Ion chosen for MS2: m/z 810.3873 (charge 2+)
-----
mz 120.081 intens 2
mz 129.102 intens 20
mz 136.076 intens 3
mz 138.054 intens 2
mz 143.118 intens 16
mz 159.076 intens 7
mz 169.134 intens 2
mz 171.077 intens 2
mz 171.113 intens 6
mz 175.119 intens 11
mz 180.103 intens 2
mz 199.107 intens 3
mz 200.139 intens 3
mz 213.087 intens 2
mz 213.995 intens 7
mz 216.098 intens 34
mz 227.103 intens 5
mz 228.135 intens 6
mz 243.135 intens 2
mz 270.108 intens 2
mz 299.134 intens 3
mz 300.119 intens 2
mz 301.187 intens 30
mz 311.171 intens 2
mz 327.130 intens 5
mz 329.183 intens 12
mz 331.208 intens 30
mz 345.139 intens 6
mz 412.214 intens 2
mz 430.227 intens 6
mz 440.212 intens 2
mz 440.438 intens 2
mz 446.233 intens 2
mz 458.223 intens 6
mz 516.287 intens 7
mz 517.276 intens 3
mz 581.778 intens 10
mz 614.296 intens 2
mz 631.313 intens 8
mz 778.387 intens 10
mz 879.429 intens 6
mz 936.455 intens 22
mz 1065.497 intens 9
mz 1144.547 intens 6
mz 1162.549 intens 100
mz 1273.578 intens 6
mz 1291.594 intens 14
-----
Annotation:
175.119  y(1)
446.233  y(3)
1162.549  y(9)
581.778  y(9)^2
1291.594  y(10)
200.139  b(2)
329.183  b(3)
458.223  b(4)
1144.547  y(9)-18
1273.578  y(10)-18
311.171  b(3)-18
440.212  b(4)-18
301.187  a(3)
430.227  a(4)
778.387  p-64^2
228.135  int LN
243.135  int EL
Potential peptides:
1) AKEELNEM(+15.99)NVK(+27.99)DR - outside chance

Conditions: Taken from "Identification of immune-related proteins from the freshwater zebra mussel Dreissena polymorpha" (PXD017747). Species: Dreissena polymorpha. Digest: trypsin. The instrument in this experiment was Q Exactive HF.